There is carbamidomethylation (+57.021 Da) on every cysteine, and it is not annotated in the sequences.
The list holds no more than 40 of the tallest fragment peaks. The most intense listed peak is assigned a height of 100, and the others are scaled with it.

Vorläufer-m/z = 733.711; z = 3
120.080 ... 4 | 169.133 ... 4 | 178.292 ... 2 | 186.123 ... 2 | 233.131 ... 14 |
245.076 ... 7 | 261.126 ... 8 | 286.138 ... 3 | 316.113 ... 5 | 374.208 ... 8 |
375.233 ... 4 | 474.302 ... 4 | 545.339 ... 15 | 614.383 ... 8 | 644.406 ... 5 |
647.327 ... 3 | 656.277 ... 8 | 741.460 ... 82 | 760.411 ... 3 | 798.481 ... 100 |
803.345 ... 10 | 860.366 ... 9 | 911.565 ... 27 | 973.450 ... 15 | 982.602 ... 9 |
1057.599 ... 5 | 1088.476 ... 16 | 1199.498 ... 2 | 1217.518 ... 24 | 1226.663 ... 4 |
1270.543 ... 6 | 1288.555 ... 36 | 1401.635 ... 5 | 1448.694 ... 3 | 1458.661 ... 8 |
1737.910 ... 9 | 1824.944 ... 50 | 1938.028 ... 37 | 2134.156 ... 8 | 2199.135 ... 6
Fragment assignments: {"375.23": "y(3) +SLR", "474.30": "y(4) +V", "545.34": "y(5) +A", "644.41": "y(6) +V", "741.46": "y(7) +P", "798.48": "y(8) +G", "911.57": "y(9) +L", "982.60": "y(10) +A", "1226.66": "y(12) +DE", "656.28": "b(5)", "803.35": "b(6) +F", "860.37": "b(7) +G", "973.45": "b(8) +L", "1088.48": "b(9) +D", "1217.52": "b(10) +E", "1288.56": "b(11) +A", "1401.64": "b(12) +L", "1458.66": "b(13) +G", "1199.50": "b(10)-H2O", "1270.54": "b(11)-H2O", "245.08": "int(DE)", "286.14": "int(GLD)", "316.11": "int(DEA)", "120.08": "Imm-F"}
Best match: EHQNFFGLDEALGPVAVSLR
Match confidence: 99%
Formula: C99H151N27O30
Intensity explained: 71%
From protein: Signal-induced proliferation-associated protein 1 (Sipa1, P46062)
Protein's organism: Mus musculus
Stretches of unproven order: E1-F5, S18-R20

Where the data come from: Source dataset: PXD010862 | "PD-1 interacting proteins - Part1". The biological material was derived from Mus musculus. Recorded for this sample: material: CD4+ effector T cells; extract: Strep-Tactin affinity purification of PD-1 complexes. For digestion, trypsin was used. For these measurements the instrument was Orbitrap Fusion Lumos. Where isotope peaks gave a fragment's charge, it was converted to its singly charged m/z.